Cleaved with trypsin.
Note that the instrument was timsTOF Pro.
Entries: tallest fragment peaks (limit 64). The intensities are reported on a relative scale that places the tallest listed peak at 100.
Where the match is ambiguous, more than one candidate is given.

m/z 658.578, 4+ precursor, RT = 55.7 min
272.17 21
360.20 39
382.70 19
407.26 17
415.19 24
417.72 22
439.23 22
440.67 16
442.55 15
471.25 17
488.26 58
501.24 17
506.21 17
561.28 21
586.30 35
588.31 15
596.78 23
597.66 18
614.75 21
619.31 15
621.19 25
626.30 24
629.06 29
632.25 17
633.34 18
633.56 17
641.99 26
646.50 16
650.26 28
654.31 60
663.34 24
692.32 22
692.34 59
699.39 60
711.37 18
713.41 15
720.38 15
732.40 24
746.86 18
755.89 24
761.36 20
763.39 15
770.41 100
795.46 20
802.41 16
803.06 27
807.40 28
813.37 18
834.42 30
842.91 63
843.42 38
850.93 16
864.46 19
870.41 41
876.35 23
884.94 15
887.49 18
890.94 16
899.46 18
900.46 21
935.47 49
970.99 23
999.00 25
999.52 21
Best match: (+27.99)-LLEM(+15.99)GFKEEAIGHNAIAAGFQGQR 0.25; or LLEM(+15.99)GFK(+27.99)EEAIGHNAIAAGFQGQR 0.05; or another sequence or form 0.70
What each peak is for the leading candidate: 360.20 is y3, 417.72 is y8^2+, 488.26 is y4, 596.78 is b10^2+, 692.34 is y6, 720.38 is y14^2+, 755.89 is y15^2+, 763.39 is y7, 807.40 is b14^2+, 834.42 is y8, 842.91 is b15^2+, 884.94 is y17^2+, 890.94 is b16-NH3^2+, 899.46 is b16^2+, 999.00 is b19^2+